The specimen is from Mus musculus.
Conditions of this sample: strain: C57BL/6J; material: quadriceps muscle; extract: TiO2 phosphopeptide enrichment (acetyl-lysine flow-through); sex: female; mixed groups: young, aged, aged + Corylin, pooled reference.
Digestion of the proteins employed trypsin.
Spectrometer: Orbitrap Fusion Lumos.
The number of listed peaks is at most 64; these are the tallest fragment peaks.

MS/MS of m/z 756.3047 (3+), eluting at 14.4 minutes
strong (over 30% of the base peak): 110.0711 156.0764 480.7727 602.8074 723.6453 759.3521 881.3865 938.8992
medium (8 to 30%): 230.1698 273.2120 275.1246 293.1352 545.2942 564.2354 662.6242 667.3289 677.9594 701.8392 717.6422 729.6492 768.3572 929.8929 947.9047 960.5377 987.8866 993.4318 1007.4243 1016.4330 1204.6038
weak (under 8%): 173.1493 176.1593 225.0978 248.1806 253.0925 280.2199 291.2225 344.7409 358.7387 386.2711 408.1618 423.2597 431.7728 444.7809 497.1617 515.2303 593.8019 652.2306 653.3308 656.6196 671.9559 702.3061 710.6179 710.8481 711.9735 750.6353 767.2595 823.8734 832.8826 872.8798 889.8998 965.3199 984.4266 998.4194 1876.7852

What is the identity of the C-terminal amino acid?
H, histidine.

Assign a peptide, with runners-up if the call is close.
* (+229.16)-K(+229.16)EEDEDES(+79.97)DEDDHH (99%)

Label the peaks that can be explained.
110.0711: immonium H
156.0764: y1
230.1698: intact tag
253.0925: y4-18^2
275.1246: y2-18
293.1352: y2
358.7387: b2^2
408.1618: y3
423.2597: b3^2
480.7727: b4^2
497.1617: int(EDDH)
545.2942: b5^2
593.8019: b6-18^2
602.8074: b6^2
652.2306: y5
667.3289: b7^2
701.8392: b8-98^2
723.6453: precursor-98^3
750.6353: precursor-17^3
759.3521: b9-98^2
767.2595: y6
823.8734: b10-98^2
881.3865: b11-98^2
938.8992: b12-98^2
960.5377: b4
965.3199: y8-98
987.8866: b12^2
1007.4243: b13-98^2
1204.6038: b6
1876.7852: b12-98

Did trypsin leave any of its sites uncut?
1 missed, following K1.